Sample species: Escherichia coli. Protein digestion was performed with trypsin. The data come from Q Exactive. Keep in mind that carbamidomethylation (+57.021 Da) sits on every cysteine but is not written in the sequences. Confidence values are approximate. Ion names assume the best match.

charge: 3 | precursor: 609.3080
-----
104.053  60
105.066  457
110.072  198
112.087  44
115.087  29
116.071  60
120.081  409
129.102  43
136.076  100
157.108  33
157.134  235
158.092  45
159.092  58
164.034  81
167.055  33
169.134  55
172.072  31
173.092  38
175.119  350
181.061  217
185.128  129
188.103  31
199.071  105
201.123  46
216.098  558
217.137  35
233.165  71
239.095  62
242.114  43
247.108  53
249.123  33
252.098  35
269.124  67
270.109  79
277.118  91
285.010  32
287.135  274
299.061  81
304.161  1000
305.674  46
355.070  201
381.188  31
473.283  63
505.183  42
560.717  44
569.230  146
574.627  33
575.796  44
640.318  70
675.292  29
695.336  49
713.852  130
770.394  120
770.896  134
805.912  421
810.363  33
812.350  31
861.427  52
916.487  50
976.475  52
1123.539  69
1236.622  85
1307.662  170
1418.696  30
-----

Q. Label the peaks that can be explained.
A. y1 +R 175.12, y2 +E 304.16, y5 +YID 695.34, y6 +D 810.36, y9++ +AIR 575.80, y10++ +E 640.32, y11++ +F 713.85, y12++ +L 770.39, y13++ +A 805.91, b2 +SQ 216.10, b3 +A 287.14, y1-H2O 157.11, y1-NH3 158.09, y14-NH3++ 861.43, b2-NH3 199.07, b3-H2O 269.12, b3-NH3 270.11, a2 188.10, internal AL-CO 157.13, internal AL 185.13, internal FE-CO 249.12, internal FE 277.12, immonium R-NH3 112.09, immonium F 120.08, immonium Y 136.08, y12++ M+1 770.90

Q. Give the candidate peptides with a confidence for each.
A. SQALFEAIRDYIDER (confidence 99%)

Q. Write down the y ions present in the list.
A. y1, y2, y5, y6, y9, y10, y11, y12 and y13.

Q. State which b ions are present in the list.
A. b2 and b3.

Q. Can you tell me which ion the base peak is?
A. m/z 304.161 is y2: the last 2 residues (ER), charge 1+.

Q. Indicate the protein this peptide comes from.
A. Uncharacterized HTH-type transcriptional regulator YijO (yijO, P32677), residues 167 to 181.